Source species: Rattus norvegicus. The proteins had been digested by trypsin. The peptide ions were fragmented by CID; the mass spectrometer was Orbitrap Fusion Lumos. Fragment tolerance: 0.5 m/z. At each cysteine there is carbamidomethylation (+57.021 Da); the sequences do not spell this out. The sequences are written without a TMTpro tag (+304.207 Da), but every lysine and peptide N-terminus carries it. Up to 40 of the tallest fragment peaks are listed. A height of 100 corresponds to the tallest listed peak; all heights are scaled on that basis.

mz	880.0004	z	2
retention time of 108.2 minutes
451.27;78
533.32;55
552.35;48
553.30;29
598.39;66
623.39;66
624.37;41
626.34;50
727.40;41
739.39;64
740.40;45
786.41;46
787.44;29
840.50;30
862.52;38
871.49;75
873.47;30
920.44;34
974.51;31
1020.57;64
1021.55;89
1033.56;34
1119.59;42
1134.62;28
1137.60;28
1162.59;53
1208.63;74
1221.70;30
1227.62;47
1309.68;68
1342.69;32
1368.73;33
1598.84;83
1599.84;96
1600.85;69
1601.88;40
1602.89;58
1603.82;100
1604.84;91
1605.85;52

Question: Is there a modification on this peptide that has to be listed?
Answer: No, none to report.

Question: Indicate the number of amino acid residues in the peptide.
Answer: Peptide length = 10 residues.

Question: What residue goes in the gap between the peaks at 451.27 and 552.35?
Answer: A residue mass of 101.05, that of threonine (T), matches the observed gap of 101.08.

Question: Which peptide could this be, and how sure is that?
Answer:
- SFSIFSYATK (prob. 99%)

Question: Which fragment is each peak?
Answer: {"y1": 451.27, "y2": 552.35, "a3": 598.39, "y3": 623.39, "b3": 626.34, "b4": 739.39, "y4": 786.41, "y4+i": 787.44, "y5": 873.47, "y6": 1020.57}

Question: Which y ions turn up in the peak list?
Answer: y1, y2, y3, y4, y5 and y6.

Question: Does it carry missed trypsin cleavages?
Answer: Count: 0.

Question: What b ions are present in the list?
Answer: b3 and b4.

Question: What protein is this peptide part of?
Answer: C-reactive protein (Crp, P48199), residues 65 to 74.